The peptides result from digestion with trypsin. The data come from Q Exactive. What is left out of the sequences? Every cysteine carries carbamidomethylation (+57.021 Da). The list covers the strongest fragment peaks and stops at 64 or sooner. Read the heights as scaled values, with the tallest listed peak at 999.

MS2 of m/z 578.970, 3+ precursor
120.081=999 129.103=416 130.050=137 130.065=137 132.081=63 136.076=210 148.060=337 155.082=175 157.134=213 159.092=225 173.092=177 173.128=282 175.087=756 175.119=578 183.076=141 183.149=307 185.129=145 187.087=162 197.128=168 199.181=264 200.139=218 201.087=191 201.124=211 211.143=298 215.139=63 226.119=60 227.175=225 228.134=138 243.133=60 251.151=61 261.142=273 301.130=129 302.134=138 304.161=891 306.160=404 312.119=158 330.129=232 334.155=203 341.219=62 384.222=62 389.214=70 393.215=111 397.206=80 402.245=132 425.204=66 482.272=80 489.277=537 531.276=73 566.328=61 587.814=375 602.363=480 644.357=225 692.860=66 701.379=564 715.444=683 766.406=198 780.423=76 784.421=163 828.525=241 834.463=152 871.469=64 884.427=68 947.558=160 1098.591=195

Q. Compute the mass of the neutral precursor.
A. The neutral mass is 1733.888 Da, from (m/z − 1.00728) × 3.

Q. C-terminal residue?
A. Residue: arginine (R).

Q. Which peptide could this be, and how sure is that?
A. FWNIIFEPLRDER
Posterior probability: 99%

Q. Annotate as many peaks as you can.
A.
120.081  immonium F
159.092  immonium W
175.119  y1
304.161  y2
306.160  a2
334.155  b2
341.219  int(NII)
393.215  y6 2+
482.272  int(PLRD)
531.276  y8 2+
587.814  y9 2+
644.357  y10 2+
692.860  y11-NH3 2+
701.379  y11 2+

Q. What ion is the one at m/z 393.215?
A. You are looking at y6 2+ at m/z 393.215, which corresponds to the last 6 residues (PLRDER), charge 2+.